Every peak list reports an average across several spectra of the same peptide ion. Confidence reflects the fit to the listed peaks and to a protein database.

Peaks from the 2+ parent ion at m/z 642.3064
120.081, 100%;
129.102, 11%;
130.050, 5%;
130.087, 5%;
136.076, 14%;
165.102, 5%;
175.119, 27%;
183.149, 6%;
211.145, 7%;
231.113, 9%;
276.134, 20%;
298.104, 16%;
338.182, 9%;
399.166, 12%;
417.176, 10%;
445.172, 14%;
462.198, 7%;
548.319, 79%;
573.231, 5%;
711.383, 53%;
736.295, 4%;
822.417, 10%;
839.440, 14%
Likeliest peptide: Q[Gln->pyro-Glu]GEFQYPIYR 99%
Mods: cyclisation to pyroglutamate on Q1
Elemental formula: C61H82N14O17
Calculated mass: 1282.5982 Da
Intensity explained: 89%
Source protein: Membrane-bound lytic murein transglycosylase A (mltA, P0A935)
Location: 133-142
Taxon: Escherichia coli
Peak labels:
120.08: immonium F
548.32: y4
711.38: y5
175.12: y1
276.13: int. FQ
298.10: b3
445.17: b4
839.44: y6
136.08: immonium Y
822.42: y6-NH3
417.18: a4
338.18: y2
462.20: int. GEFQ
211.15: int. PI
183.15: int. PI-CO
573.23: b5
736.30: b6

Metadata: The sample analysed here came from Escherichia coli. Note that fragmentation was by HCD.